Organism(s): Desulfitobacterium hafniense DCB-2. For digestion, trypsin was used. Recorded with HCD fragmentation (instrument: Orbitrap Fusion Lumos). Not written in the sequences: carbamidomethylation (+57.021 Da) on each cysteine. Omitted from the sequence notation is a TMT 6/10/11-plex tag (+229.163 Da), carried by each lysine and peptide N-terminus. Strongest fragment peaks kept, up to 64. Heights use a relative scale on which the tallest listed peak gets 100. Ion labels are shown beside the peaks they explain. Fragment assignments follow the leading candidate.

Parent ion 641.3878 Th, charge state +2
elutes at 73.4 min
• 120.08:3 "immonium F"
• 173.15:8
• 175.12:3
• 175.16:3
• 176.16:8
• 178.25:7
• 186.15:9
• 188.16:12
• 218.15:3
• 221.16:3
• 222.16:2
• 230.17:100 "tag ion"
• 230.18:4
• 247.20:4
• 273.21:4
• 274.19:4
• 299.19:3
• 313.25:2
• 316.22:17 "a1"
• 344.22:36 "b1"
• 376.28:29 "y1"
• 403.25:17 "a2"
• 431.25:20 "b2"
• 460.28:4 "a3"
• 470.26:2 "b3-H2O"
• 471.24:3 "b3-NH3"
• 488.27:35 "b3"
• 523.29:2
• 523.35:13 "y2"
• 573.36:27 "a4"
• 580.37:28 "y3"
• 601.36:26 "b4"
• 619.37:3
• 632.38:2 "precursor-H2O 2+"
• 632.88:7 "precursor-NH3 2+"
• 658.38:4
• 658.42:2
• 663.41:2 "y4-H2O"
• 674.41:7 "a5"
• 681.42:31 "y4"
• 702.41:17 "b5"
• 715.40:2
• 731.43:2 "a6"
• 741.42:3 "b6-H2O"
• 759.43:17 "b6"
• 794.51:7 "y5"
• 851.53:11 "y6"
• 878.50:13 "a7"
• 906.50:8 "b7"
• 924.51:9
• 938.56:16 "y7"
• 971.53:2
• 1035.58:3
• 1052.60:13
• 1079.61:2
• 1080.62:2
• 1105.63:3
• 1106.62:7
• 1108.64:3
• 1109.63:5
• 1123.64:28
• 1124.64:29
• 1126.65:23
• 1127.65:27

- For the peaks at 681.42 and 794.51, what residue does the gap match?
  gap=113.09; residue=leucine or isoleucine (L/I); residue mass=113.08

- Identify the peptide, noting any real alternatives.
  * NSGLTGFK - 0.99

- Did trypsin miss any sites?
  None.